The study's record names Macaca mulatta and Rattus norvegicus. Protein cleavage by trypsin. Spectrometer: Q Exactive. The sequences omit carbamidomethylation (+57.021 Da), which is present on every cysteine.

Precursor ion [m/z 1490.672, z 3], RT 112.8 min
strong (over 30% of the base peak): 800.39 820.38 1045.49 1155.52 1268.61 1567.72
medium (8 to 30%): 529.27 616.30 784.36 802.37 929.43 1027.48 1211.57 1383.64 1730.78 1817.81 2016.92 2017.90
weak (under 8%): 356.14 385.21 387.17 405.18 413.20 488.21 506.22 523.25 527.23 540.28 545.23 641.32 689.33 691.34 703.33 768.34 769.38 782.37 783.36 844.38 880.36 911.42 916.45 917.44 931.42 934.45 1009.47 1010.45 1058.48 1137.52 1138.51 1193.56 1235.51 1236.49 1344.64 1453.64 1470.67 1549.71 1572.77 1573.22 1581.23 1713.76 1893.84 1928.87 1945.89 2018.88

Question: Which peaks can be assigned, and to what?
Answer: y_4 = 529.27 | y_5 +S = 616.30 | y_6 +S = 703.33 | y_7 +P = 800.39 | y_8 +E = 929.43 | y_9 +E = 1058.48 | y_10 +P = 1155.52 | y_11 +L = 1268.61 | y_12 +D = 1383.64 | y_13 +S = 1470.67 | y_14 +P = 1567.72 | y_14^2+ = 784.36 | y_15 +Y = 1730.78 | y_16 +S = 1817.81 | y_17 +Q = 1945.89 | y_18 +A = 2016.92 | y_29^2+ = 1581.23 | b_3 +EFQ = 405.18 | b_4 +T = 506.22 | b_6 +GK = 691.34 | b_7 +E = 820.38 | b_8 +P = 917.44 | b_9 +Q = 1045.49 | b_9^2+ = 523.25 | y_7-18 = 782.37 | y_7-17 = 783.36 | y_8-18 = 911.42 | y_10-18 = 1137.52 | y_10-17 = 1138.51 | y_13-17 = 1453.64 | y_14-18 = 1549.71 | y_15-17 = 1713.76 | b_3-18 = 387.17 | b_4-18 = 488.21 | b_7-18 = 802.37 | b_9-18 = 1027.48 | b_11-98 = 1211.57 | int PEE = 356.14 | int PSDL = 413.20

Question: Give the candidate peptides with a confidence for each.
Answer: EFQTGKEPQPS[Phospho]PPAQETGYSTLAQSYPSDLPEEPSSPQER (prob. 95%)